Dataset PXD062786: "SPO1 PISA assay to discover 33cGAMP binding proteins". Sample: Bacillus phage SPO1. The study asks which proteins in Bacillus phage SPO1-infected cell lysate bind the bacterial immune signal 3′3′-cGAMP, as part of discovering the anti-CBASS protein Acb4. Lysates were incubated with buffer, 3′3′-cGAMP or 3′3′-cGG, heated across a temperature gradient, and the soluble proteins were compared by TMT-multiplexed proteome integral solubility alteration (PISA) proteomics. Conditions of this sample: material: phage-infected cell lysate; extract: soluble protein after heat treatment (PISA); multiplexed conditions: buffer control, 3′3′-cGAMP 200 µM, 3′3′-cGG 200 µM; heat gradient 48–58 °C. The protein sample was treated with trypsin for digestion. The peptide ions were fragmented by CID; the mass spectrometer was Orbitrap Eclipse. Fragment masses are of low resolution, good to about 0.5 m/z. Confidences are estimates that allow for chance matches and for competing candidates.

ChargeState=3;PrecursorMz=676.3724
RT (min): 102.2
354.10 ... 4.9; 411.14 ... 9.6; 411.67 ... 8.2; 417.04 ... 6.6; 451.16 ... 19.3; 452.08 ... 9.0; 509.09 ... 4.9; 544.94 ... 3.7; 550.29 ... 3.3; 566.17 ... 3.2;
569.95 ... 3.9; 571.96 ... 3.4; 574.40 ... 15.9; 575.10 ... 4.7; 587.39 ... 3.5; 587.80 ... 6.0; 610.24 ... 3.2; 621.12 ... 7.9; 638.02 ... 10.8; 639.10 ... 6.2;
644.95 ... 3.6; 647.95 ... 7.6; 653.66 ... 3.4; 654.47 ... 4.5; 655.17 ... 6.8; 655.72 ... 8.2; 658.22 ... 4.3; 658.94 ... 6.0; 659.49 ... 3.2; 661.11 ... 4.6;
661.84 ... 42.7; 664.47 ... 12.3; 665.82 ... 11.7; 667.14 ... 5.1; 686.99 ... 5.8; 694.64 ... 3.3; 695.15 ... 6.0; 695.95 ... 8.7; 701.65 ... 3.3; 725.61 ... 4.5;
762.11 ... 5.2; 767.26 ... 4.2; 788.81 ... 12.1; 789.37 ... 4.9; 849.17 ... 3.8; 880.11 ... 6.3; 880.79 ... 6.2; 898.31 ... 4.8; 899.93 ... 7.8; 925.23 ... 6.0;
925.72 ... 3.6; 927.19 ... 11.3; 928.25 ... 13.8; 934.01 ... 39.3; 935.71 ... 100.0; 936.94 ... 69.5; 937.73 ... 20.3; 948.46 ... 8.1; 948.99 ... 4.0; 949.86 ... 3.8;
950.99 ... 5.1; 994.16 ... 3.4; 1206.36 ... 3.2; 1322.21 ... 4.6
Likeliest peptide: [TMTpro]-FGELENPDDVK[TMTpro]R [0.99]
PTMs: a TMTpro tag on the N-terminus and a TMTpro tag on K11
Mass error: -1.3 ppm
Share of listed intensity explained: 14%
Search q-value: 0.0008
Peak annotations: 574.40 y7(2+), 788.81 y11(2+), 927.19 b11(2+), 638.02 b3, 411.14 y4(2+), 880.11 b5, 695.15 y9(2+), 509.09 b2, 661.11 b9(2+), 994.16 b6, 1206.36 b8